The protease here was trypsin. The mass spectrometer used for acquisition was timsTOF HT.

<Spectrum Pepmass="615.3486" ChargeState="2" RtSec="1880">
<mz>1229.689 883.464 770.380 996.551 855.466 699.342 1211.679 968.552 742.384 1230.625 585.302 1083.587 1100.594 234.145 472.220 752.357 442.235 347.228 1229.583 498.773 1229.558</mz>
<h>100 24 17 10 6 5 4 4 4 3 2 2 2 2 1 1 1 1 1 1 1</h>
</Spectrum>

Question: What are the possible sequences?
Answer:
1. ARDELNALISK (almost certain)

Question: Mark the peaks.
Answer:
y2 234.15
y3 347.23
b8²⁺ 442.24
b4 472.22
b9²⁺ 498.77
b5 585.30
b6 699.34
a7 742.38
b7-H2O 752.36
b7 770.38
a8 855.47
b8 883.46
a9 968.55
b9 996.55
b10 1083.59
prec 1229.69

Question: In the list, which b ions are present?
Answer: b4, b5, b6, b7, b8, b9 and b10.

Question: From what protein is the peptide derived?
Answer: Uncharacterized protein (D1631_17335, A0A3M7TMQ6), residues 130 to 140; number of other genes with the same peptide: 1.

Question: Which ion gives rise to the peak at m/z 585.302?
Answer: mz=585.302; ion=b5; description=the first 5 residues (ARDEL), charge 1+